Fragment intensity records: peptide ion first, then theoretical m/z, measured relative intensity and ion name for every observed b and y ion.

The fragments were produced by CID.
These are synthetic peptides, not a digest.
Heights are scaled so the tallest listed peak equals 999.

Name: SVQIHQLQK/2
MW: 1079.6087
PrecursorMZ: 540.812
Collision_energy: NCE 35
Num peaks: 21
187.108 125 b_2
275.171 72 y_2
315.166 481 b_3
327.190 21 y_5(2+)
347.188 2 b_6(2+)
383.732 25 y_6(2+)
388.255 181 y_3
403.730 10 b_7(2+)
428.250 141 b_4
447.761 644 y_7(2+)
467.759 20 b_8(2+)
497.296 80 y_8(2+)
516.314 382 y_4
565.309 233 b_5
653.373 999 y_5
693.368 179 b_6
766.457 669 y_6
806.452 265 b_7
894.516 406 y_7
934.510 390 b_8
993.584 1 y_8

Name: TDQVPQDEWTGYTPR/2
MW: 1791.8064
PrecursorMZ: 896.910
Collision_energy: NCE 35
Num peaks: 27
272.172 37 y_2
345.140 79 b_3
373.219 250 y_3
444.209 323 b_4
505.241 67 y_8(2+)
536.283 79 y_4
541.262 102 b_5
562.754 51 y_9(2+)
593.304 71 y_5
626.783 55 y_10(2+)
669.320 135 b_6
675.310 323 y_11(2+)
694.352 91 y_6
724.844 149 y_12(2+)
784.347 43 b_7
846.387 96 y_14(2+)
880.431 830 y_7
913.390 100 b_8
1009.474 35 y_8
1124.501 70 y_9
1200.517 76 b_10
1252.559 19 y_10
1349.612 999 y_11
1420.602 94 b_12
1448.680 21 y_12
1521.649 45 b_13
1618.702 93 b_14

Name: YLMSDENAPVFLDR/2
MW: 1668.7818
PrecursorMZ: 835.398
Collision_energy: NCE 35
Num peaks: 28
277.155 94 b_2
290.146 103 y_2
403.230 103 y_3
408.195 29 b_3
409.232 18 y_7(2+)
466.253 15 y_8(2+)
495.227 35 b_4
550.298 295 y_4
588.288 17 y_10(2+)
610.254 105 b_5
649.367 54 y_5
697.324 337 y_12(2+)
739.297 108 b_6
746.420 925 y_6
817.457 999 y_7
853.340 56 b_7
924.377 260 b_8
931.500 239 y_8
1021.430 10 b_9
1060.542 175 y_9
1120.498 141 b_10
1175.569 157 y_10
1262.601 261 y_11
1267.566 89 b_11
1380.650 73 b_12
1393.642 94 y_12
1495.677 64 b_13
1506.726 7 y_13

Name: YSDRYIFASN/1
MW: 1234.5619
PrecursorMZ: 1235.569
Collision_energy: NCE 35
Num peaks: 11
522.231 184 b_4
551.282 21 y_5
685.294 71 b_5
714.346 10 y_6
798.378 104 b_6
870.447 999 y_7
945.446 109 b_7
985.474 67 y_8
1016.484 173 b_8
1072.506 33 y_9
1103.516 487 b_9

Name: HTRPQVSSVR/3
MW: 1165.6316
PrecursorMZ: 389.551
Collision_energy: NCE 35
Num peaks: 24
120.061 4 b_2(2+)
175.119 143 y_1
181.113 9 y_3(2+)
198.111 17 b_3(2+)
224.629 38 y_4(2+)
239.114 51 b_2
274.164 50 y_5(2+)
274.187 50 y_2
310.667 374 b_5(2+)
338.193 26 y_6(2+)
360.201 47 b_6(2+)
361.219 60 y_3
395.215 24 b_3
403.717 31 b_7(2+)
447.233 90 b_8(2+)
448.251 206 y_4
464.770 87 y_8(2+)
492.268 14 b_4
496.767 52 b_9(2+)
515.294 999 y_9(2+)
547.320 53 y_5
620.326 20 b_5
772.431 39 y_7
893.459 4 b_8

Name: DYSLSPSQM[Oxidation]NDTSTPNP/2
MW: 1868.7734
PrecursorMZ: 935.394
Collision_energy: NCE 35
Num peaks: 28
279.098 11 b_2
327.166 271 y_3
366.130 55 b_3
428.214 134 y_4
479.214 121 b_4
515.246 17 y_5
566.246 439 b_5
616.294 49 y_6
663.298 8 b_6
731.321 42 y_7
750.330 28 b_7
845.364 79 y_8
878.389 364 b_8
992.399 195 y_9
1025.424 81 b_9
1120.458 52 y_10
1139.467 53 b_10
1207.490 18 y_11
1254.494 87 b_11
1304.542 999 y_12
1355.542 172 b_12
1391.574 473 y_13
1442.574 217 b_13
1504.658 25 y_14
1543.622 762 b_14
1640.674 10 b_15
1754.717 39 b_16
1754.754 39 y_16